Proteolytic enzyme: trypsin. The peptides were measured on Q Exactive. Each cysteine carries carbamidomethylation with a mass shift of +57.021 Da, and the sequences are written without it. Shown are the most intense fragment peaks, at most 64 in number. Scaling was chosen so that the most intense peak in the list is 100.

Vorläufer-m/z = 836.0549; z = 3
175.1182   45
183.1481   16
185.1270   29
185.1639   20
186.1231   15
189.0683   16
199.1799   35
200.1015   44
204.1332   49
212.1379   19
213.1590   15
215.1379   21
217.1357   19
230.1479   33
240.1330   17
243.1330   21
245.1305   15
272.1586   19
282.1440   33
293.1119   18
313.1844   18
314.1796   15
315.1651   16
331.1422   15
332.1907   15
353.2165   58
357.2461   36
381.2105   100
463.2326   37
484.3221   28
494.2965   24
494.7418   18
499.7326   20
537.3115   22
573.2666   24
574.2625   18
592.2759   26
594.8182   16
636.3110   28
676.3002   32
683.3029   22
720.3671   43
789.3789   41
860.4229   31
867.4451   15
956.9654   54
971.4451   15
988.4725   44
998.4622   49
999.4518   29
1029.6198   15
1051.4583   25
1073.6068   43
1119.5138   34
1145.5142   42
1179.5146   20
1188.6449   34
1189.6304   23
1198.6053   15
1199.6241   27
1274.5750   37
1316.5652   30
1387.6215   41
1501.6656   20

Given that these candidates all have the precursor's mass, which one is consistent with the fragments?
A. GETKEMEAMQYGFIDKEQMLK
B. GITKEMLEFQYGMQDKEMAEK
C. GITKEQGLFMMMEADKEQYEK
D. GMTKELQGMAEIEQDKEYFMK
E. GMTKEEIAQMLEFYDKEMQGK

Selected: E, GMTKEEIAQMLEFYDKEMQGK.

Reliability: firm
Fragment matches: 204.1332 y2 | 332.1907 y3 | 463.2326 y4 | 592.2759 y5 | 720.3671 y6 | 998.4622 y8 | 499.7326 y8++ | 1145.5142 y9 | 573.2666 y9++ | 1274.5750 y10 | 189.0683 b2 | 676.3002 b6 | 789.3789 b7 | 860.4229 b8 | 988.4725 b9 | 494.7418 b9++ | 1119.5138 b10 | 186.1231 y2-H2O | 314.1796 y3-H2O | 315.1651 y3-NH3 | 574.2625 y5-H2O | 1501.6656 y12-NH3 | 971.4451 b9-NH3 | 313.1844 IAQ internal | 331.1422 AQM internal